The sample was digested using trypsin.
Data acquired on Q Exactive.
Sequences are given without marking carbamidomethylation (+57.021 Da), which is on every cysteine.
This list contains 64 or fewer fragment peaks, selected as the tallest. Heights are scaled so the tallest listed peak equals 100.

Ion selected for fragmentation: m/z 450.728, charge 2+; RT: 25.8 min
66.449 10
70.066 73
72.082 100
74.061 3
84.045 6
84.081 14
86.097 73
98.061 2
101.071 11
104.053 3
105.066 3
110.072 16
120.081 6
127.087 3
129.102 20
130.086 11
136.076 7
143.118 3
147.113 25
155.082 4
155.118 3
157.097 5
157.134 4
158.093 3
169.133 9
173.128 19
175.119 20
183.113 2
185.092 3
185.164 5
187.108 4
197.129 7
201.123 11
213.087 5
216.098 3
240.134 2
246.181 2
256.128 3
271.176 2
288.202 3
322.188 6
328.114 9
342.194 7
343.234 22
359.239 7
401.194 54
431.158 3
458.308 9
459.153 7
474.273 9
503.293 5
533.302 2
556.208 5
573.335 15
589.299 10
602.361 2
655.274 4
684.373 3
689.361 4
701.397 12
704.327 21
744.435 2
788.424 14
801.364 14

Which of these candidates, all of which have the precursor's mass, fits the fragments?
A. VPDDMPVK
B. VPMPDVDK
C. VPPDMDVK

Candidate A: VPDDMPVK. Matched b and y ion counts: 9 for A, 4 for B and 6 for C.

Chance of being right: 0.99
Fragment ions:
- 147.11: y1
- 246.18: y2
- 343.23: y3
- 474.27: y4
- 589.30: y5
- 704.33: y6
- 401.19: y7²⁺
- 197.13: b2
- 655.27: b6
- 129.10: y1-H2O
- 130.09: y1-NH3
- 169.13: a2
- 185.09: int(PD-CO)
- 213.09: int(PD)
- 328.11: int(PDD)
- 459.15: int(PDDM)
- 556.21: int(PDDMP)
- 70.07: imm. P
- 72.08: imm. V
- 84.08: imm. K-NH3
- 104.05: imm. M